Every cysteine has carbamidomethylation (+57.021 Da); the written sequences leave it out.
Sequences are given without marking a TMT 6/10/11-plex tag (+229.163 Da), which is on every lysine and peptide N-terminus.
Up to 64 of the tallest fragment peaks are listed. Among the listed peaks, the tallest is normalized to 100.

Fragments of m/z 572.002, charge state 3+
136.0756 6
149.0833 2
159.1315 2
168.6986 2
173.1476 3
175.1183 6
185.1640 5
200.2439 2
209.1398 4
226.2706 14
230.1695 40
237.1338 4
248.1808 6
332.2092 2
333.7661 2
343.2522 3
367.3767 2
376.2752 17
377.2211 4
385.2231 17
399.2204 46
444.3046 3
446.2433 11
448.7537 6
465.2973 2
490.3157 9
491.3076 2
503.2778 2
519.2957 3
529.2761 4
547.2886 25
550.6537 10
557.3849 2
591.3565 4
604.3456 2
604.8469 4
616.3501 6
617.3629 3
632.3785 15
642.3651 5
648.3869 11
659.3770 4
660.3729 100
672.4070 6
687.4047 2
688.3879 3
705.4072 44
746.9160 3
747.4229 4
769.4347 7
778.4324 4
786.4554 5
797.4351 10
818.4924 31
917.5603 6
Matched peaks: 376.2752 (y1), 490.3157 (y2), 648.3869 (y4), 705.4072 (y5), 818.4924 (y6), 917.5603 (y7), 446.2433 (b2), 547.2886 (b3), 660.3729 (b4), 797.4351 (b5), 399.2204 (b5^2+), 448.7537 (b6^2+), 688.3879 (y5-NH3), 529.2761 (b3-H2O), 642.3651 (b4-H2O), 519.2957 (a3), 632.3785 (a4), 769.4347 (a5), 209.1398 (internal HV-CO), 237.1338 (internal HV), 230.1695 (intact tag)
Best match: TDTLHVIGGTNK (confidence 99%)
Modifications: only the fixed ones
Molecular formula: C69[13C]8H130N18[15N]2O23
Bond coverage: 9 of 11
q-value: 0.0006
Precursor neutral mass: 1712.984 Da
Stretches of unproven order: T1-D2, G9-T10

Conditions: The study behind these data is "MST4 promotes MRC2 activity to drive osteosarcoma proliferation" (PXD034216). The sample material stems from Homo sapiens. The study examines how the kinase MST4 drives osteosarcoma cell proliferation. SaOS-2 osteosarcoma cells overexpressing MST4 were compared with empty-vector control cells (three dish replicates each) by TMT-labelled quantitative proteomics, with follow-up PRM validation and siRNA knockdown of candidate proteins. Conditions of this sample: strain: SaOS-2; material: osteosarcoma cells; tmt mix: MST4 overexpression and empty vector control, three replicates each. The protein sample was treated with trypsin for digestion. Fragmentation was carried out by HCD, with Orbitrap Fusion as the instrument.